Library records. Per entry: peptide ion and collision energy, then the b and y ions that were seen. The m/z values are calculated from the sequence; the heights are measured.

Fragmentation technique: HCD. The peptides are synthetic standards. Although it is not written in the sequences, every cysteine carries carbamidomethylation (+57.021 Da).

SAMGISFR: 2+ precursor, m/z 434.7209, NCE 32
BEGIN PEAKS
159.076;29 <b2+>
175.119;12 <y1+>
261.655;1 <y4++>
290.117;2 <b3+>
322.187;4 <y2+>
347.138;4 <b4+>
355.686;3 <y6++>
391.205;1 <y7++>
409.219;31 <y3+>
460.222;1 <b5+>
522.303;15 <y4+>
579.325;100 <y5+>
710.365;49 <y6+>
781.403;2 <y7+>
END PEAKS

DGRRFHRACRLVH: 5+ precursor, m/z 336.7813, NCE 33
BEGIN PEAKS
156.077;100 <y1+>
243.133;9 <b4++>
255.145;9 <y2+>
257.133;3 <b6+++>
304.505;6 <y7+++>
309.167;4 <b7+++>
332.846;3 <b8+++>
342.684;5 <y5++>
350.191;35 <y8+++>
378.203;12 <y6++>
385.196;9 <b6++>
399.214;10 <y9+++>
456.253;7 <y7++>
503.281;4 <y11+++>
524.783;4 <y8++>
END PEAKS

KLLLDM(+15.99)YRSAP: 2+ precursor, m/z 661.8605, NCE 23
BEGIN PEAKS
116.071;22 <y1+>
242.186;5 <b2+>
355.270;6 <b3+>
468.354;5 <b4+>
583.381;8 <b5+>
604.329;100 <b10++>
740.340;10 <y6+>
855.367;9 <y7+>
968.451;9 <y8+>
1081.535;14 <y9+>
1194.619;9 <y10+>
END PEAKS

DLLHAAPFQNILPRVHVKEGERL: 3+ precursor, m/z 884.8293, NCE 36
BEGIN PEAKS
132.102;1 <y1+>
229.118;36 <b2+>
240.134;2 <b4++>
288.203;12 <y2+>
342.202;5 <b3+>
417.246;1 <y3+>
474.267;23 <y4+>
479.261;52 <b4+>
484.270;1 <y8++>
497.261;1 <b9++>
550.298;45 <b5+>
554.283;1 <b10++>
603.310;4 <y5+>
621.336;24 <b6+>
660.381;11 <y11++>
716.923;7 <y12++>
731.405;4 <y6+>
773.465;3 <y13++>
830.473;9 <y7+>
830.486;9 <y14++>
894.516;5 <y15++>
912.007;1 <b16++>
961.542;2 <b17++>
967.532;4 <y8+>
968.050;4 <y16++>
993.515;1 <b9+>
1016.576;100 <y17++>
1052.095;70 <y18++>
1066.600;4 <y9+>
1087.613;79 <y19++>
1156.143;24 <y20++>
1212.685;1 <y21++>
1319.754;1 <y11+>
END PEAKS

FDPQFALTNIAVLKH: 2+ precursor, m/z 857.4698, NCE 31
BEGIN PEAKS
156.077;53 <y1+>
263.103;6 <b2+>
284.172;15 <y2+>
360.155;2 <b3+>
397.256;19 <y3+>
448.272;1 <y8++>
488.214;13 <b4+>
496.324;9 <y4+>
567.361;11 <y5+>
613.866;3 <y11++>
635.282;15 <b5+>
677.896;5 <y12++>
680.445;5 <y6+>
706.320;14 <b6+>
726.422;100 <y13++>
783.936;4 <y14++>
794.488;9 <y7+>
819.404;6 <b7+>
895.536;24 <y8+>
920.451;2 <b8+>
1008.620;22 <y9+>
1034.494;1 <b9+>
1079.657;29 <y10+>
1147.578;2 <b10+>
1218.615;1 <b11+>
1226.726;31 <y11+>
1317.684;1 <b12+>
1354.784;3 <y12+>
1430.768;1 <b13+>
1451.837;3 <y13+>
END PEAKS

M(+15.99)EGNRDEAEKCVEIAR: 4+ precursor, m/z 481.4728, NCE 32
BEGIN PEAKS
175.119;23 <y1+>
246.156;30 <y2+>
277.085;4 <b2+>
294.179;2 <y5++>
334.107;2 <b3+>
359.240;59 <y3+>
360.142;2 <b6++>
374.195;12 <y6++>
438.242;17 <y7++>
488.283;100 <y4+>
492.581;2 <y12+++>
502.763;5 <y8++>
524.704;2 <b9++>
530.595;4 <y13+++>
538.282;12 <y9++>
549.602;50 <y14+++>
587.351;58 <y5+>
592.616;24 <y15+++>
602.803;4 <y10++>
660.317;2 <y11++>
668.766;2 <b11++>
747.382;52 <y6+>
875.477;6 <y7+>
1048.400;3 <b9+>
END PEAKS

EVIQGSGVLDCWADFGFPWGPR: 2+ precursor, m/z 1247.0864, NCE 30
BEGIN PEAKS
175.119;2 <y1+>
229.118;30 <b2+>
272.172;10 <y2+>
329.193;25 <y3+>
342.202;8 <b3+>
470.261;2 <b4+>
515.273;4 <y4+>
527.282;4 <b5+>
612.325;100 <y5+>
671.336;7 <b7+>
759.394;13 <y6+>
770.404;10 <b8+>
816.415;41 <y7+>
963.484;47 <y8+>
1078.510;28 <y9+>
1149.548;31 <y10+>
1335.627;18 <y11+>
1495.658;18 <y12+>
1610.685;21 <y13+>
1723.769;18 <y14+>
1822.837;2 <y15+>
END PEAKS

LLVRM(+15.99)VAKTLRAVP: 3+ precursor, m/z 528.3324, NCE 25
BEGIN PEAKS
116.071;86 <y1+>
215.139;4 <y2+>
227.175;17 <b2+>
315.194;3 <b5++>
328.708;3 <y6++>
364.728;15 <b6++>
392.756;11 <y7++>
400.247;6 <b7++>
428.274;3 <y8++>
442.277;5 <y4+>
464.294;9 <b8++>
514.818;12 <b9++>
555.361;17 <y5+>
629.377;7 <y11++>
629.380;7 <b5+>
656.409;51 <y6+>
678.911;27 <y12++>
684.929;4 <b12++>
728.449;8 <b6+>
734.463;100 <b13++>
735.453;29 <y13++>
784.504;21 <y7+>
799.486;22 <b7+>
855.541;4 <y8+>
927.581;3 <b8+>
END PEAKS

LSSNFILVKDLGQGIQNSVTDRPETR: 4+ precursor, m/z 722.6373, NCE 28
BEGIN PEAKS
175.119;5 <y1+>
201.123;51 <b2+>
276.167;19 <y2+>
288.155;2 <b3+>
329.685;21 <y5++>
402.198;8 <b4+>
434.885;4 <y11+++>
472.579;2 <y12+++>
487.257;2 <y8++>
502.262;4 <y4+>
530.773;5 <y9++>
534.273;4 <y14+++>
549.267;22 <b5+>
553.280;4 <y15+++>
559.316;5 <b10++>
587.794;17 <y10++>
590.975;2 <y16+++>
651.823;43 <y11++>
658.363;7 <y5+>
662.351;12 <b6+>
672.015;34 <y18+++>
705.038;44 <y19+++>
708.365;16 <y12++>
736.876;71 <y13++>
742.733;81 <y20+++>
773.390;2 <y6+>
775.435;10 <b7+>
780.427;100 <y21+++>
800.906;17 <y14++>
829.416;80 <y15++>
867.465;24 <y23+++>
885.958;14 <y16++>
896.475;95 <y24+++>
914.502;4 <b17++>
925.486;80 <y25+++>
943.472;30 <y17++>
1007.519;15 <y18++>
1057.053;9 <y19++>
1058.076;6 <b20++>
1113.595;9 <y20++>
1117.625;4 <b10+>
END PEAKS